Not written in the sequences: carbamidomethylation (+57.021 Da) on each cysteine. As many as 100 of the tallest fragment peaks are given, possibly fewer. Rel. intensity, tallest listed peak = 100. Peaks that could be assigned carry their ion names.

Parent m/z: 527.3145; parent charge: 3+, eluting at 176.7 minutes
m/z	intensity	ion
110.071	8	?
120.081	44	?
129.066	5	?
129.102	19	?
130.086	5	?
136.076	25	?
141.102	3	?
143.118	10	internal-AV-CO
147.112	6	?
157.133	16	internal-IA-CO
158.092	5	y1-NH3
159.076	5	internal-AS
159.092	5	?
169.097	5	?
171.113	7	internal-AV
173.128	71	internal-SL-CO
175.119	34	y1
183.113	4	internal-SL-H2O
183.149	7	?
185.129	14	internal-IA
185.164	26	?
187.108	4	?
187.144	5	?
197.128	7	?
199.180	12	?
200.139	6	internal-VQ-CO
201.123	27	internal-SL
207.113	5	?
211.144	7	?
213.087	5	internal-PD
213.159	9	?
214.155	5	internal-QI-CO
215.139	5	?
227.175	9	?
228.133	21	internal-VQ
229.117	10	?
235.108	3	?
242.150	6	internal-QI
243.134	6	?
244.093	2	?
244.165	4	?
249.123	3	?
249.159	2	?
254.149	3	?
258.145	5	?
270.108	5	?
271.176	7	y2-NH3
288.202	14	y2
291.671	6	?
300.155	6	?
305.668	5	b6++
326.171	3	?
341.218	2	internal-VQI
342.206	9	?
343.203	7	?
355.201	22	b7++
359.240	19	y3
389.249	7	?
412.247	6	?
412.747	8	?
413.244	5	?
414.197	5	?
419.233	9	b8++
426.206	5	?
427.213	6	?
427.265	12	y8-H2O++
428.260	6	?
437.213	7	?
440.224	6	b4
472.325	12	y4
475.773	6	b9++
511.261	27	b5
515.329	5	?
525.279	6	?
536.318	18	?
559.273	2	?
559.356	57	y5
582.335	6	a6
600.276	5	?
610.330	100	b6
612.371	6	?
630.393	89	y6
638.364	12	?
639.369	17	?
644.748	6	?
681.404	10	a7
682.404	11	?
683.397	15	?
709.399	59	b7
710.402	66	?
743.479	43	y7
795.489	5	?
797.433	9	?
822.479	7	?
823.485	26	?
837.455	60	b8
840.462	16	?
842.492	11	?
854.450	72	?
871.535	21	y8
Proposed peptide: ARPDAVVQIASLAIR
Probability: 99%
Modifications: none
Elemental formula: C69H122N22O20
Precursor error: +0.7 ppm
Backbone bonds with an ion: 11 of 14
Observed mass: 1578.922 Da
Residues whose order the peaks leave open: A1-D4

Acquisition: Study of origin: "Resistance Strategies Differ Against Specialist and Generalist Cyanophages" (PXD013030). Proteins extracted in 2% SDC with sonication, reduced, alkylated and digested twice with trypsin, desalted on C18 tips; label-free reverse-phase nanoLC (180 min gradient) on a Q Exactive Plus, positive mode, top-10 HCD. The enzyme used for digestion was trypsin. MS/MS fragmentation: HCD.